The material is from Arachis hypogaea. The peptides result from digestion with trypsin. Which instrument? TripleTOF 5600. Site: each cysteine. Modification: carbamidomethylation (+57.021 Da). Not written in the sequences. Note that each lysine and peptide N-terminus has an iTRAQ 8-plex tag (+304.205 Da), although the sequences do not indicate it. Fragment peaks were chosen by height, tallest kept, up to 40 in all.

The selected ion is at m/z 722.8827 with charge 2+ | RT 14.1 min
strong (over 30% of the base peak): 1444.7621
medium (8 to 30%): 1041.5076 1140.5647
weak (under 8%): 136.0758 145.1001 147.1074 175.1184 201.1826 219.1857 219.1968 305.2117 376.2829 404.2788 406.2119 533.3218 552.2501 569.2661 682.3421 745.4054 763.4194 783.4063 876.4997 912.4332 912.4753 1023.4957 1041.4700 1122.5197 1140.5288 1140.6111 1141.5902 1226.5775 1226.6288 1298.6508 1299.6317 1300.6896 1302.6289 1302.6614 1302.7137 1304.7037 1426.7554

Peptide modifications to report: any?
The answer is no.

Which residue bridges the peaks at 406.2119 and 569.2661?
The residue matching the gap of 163.0542 is tyrosine (Y), residue mass 163.0633.

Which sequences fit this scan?
VEETLYGSSR (prob. 99%)

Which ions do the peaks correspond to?
imm. Y	136.0758
y1	175.1184
intact tag	305.2117
a1	376.2829
b1	404.2788
y4	406.2119
b2	533.3218
y5-NH3	552.2501
y5	569.2661
y6	682.3421
b4-H2O	745.4054
b4	763.4194
y7	783.4063
b5	876.4997
y8	912.4332
y9	1041.4700
parent	1444.7621

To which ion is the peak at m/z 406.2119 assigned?
m/z 406.2119 is due to y4, that is, the last 4 residues (GSSR), charge 1+.

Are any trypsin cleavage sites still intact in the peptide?
It has none.

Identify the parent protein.
Sedoheptulose-1,7-bisphosphatase, chloroplastic (Ahy_A07g032659, A0A445C7I8), residues 440 to 449; number of other genes with the same peptide: 1.

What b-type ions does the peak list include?
b1, b2, b4 and b5.